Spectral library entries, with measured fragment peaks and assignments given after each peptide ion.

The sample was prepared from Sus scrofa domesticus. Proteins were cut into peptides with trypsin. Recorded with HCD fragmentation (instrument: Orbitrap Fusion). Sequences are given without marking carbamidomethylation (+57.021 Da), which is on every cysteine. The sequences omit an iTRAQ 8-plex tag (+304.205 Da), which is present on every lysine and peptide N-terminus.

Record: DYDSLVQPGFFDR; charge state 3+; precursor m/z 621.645
```text
mz:110.072 h:17
mz:136.076 h:26 label:imm Y
mz:139.087 h:6
mz:141.093 h:13
mz:143.101 h:11
mz:145.100 h:4
mz:145.110 h:5
mz:147.110 h:15
mz:149.116 h:4
mz:153.108 h:9
mz:155.082 h:18 label:int PG
mz:157.097 h:4
mz:158.093 h:8 label:y_1-NH3
mz:159.091 h:5
mz:159.105 h:6
mz:160.089 h:4
mz:161.111 h:5
mz:175.119 h:67 label:y_1
mz:177.102 h:12
mz:199.181 h:4
mz:201.124 h:4 label:int SL
mz:201.182 h:13
mz:203.184 h:20
mz:205.190 h:8
mz:208.109 h:6
mz:209.091 h:5
mz:219.192 h:11
mz:221.194 h:14
mz:221.637 h:20
mz:223.201 h:7
mz:228.135 h:7 label:int VQ
mz:264.181 h:4
mz:273.120 h:9 label:y_2-NH3
mz:278.179 h:20
mz:279.134 h:17
mz:290.147 h:12 label:y_2
mz:302.151 h:16 label:int PGF
mz:305.208 h:16
mz:322.237 h:4
mz:323.215 h:4
mz:334.721 h:11
mz:348.120 h:4
mz:369.683 h:8 label:y_6++
mz:376.245 h:15
mz:385.187 h:6
mz:404.277 h:7
mz:414.177 h:8
mz:414.269 h:5
mz:418.293 h:9
mz:419.242 h:4
mz:420.189 h:4 label:y_3-NH3
mz:420.237 h:52 label:b_1
mz:424.707 h:7 label:y_7-H2O++
mz:437.213 h:12 label:y_3
mz:442.267 h:35
mz:447.284 h:4
mz:451.314 h:28
mz:489.327 h:8
mz:505.329 h:6
mz:527.260 h:5
mz:532.340 h:5
mz:555.349 h:6
mz:564.248 h:5 label:int PGFFD
mz:583.298 h:15 label:b_2
mz:584.288 h:12 label:y_4
mz:598.383 h:4
mz:600.324 h:4
mz:618.409 h:5
mz:619.307 h:5
mz:641.306 h:33 label:y_5
mz:645.421 h:5
mz:652.395 h:5
mz:660.420 h:6
mz:668.436 h:7
mz:674.311 h:4
mz:698.326 h:60 label:b_3
mz:718.376 h:9
mz:720.357 h:4 label:y_6-H2O
mz:721.329 h:9 label:y_6-NH3
mz:738.358 h:100 label:y_6
mz:757.363 h:12 label:a_4
mz:767.347 h:53 label:b_4-H2O
mz:784.350 h:4
mz:785.358 h:79 label:b_4
mz:822.458 h:7
mz:833.394 h:5
mz:848.404 h:8 label:y_7-H2O
mz:849.393 h:21 label:y_7-NH3
mz:852.436 h:6
mz:866.416 h:13 label:y_7
mz:868.433 h:4
mz:870.448 h:20 label:a_5
mz:880.430 h:22 label:b_5-H2O
mz:893.493 h:6
mz:898.443 h:37 label:b_5
mz:920.433 h:8
mz:965.482 h:11 label:y_8
mz:997.508 h:9 label:b_6
mz:1083.500 h:11
mz:1196.566 h:4
```
Certainty: 99%

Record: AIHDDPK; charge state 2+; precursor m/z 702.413
```text
mz:110.072 h:11 label:imm H
mz:112.926 h:1
mz:130.014 h:2
mz:139.088 h:9
mz:141.094 h:19
mz:143.102 h:20
mz:145.100 h:7
mz:145.111 h:6
mz:147.110 h:18
mz:149.117 h:14
mz:157.098 h:9
mz:158.082 h:8
mz:159.105 h:11
mz:160.089 h:6
mz:161.112 h:7
mz:162.094 h:4
mz:163.112 h:7
mz:173.452 h:7
mz:173.469 h:22
mz:175.120 h:8
mz:188.111 h:4
mz:189.091 h:6
mz:201.179 h:32
mz:202.185 h:4
mz:203.184 h:33
mz:205.190 h:25
mz:216.098 h:5
mz:219.190 h:22
mz:220.199 h:4
mz:221.006 h:3
mz:221.194 h:23
mz:222.200 h:4
mz:223.201 h:16
mz:226.852 h:3
mz:272.174 h:8
mz:303.193 h:3
mz:304.225 h:6
mz:305.208 h:20
mz:323.218 h:4
mz:348.252 h:7 label:a_1
mz:350.116 h:4
mz:368.125 h:9
mz:376.244 h:70 label:b_1
mz:377.253 h:6
mz:384.259 h:4
mz:407.270 h:5
mz:429.231 h:4
mz:451.313 h:23 label:y_1
mz:461.337 h:9 label:a_2
mz:481.210 h:5
mz:489.329 h:29 label:b_2
mz:490.338 h:4
mz:548.366 h:100 label:y_2
mz:591.423 h:4
mz:598.397 h:8 label:a_3
mz:602.529 h:3
mz:626.395 h:11 label:b_3
mz:627.389 h:5
mz:663.406 h:5 label:y_3
mz:693.906 h:3 label:precursor-NH3++
mz:706.518 h:4
mz:741.424 h:13 label:b_4
mz:778.430 h:4 label:y_4
mz:838.440 h:3 label:b_5-H2O
mz:839.674 h:4
mz:856.442 h:43 label:b_5
mz:915.486 h:10 label:y_5
mz:965.518 h:4
mz:1028.587 h:6 label:y_6
mz:1099.602 h:20
mz:1111.652 h:4
mz:1166.907 h:4
mz:1180.880 h:3
mz:1239.711 h:5
mz:1255.668 h:10
mz:1257.693 h:6
mz:1276.767 h:4
mz:1346.931 h:5
```
Certainty: 90%